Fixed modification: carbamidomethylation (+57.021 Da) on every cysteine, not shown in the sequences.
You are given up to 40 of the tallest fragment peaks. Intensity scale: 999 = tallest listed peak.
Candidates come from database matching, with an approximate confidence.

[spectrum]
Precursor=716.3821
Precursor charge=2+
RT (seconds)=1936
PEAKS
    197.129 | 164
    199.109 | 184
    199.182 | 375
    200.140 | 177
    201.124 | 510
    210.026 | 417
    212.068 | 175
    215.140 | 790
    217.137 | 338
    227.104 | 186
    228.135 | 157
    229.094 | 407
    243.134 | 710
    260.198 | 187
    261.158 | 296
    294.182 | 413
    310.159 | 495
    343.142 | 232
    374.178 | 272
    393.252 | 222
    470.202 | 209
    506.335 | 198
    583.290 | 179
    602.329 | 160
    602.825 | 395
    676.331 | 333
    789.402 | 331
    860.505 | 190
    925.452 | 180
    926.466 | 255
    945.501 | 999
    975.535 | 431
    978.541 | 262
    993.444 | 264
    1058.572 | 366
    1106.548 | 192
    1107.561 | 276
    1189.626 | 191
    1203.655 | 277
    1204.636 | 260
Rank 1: EIMIGVLNSDVNK
P(correct): 98%
Other contenders: none
Modifications: none
Elemental formula: C61H106N16O21S
Bond coverage: 6 of 12
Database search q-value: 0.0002
Residues the ladder does not order: E1-I2, G5-V6, N8-V11, N12-K13
Matched peaks:
mz,ion
945.50,y_9
215.14,a_2
243.13,b_2
1058.57,y_10
676.33,y_6
789.40,y_7
261.16,y_2
374.18,b_3
1189.63,y_11

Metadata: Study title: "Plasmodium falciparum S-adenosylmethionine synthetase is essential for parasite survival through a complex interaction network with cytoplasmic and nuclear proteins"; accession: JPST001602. The sample: organism: Plasmodium falciparum; strain: NF54; extract: streptavidin pull-down of biotinylated proteins; method: nanoLC-MS/MS Orbitrap Exploris 480 DDA positive mode. The digest was prepared with trypsin. Fragmentation method: HCD.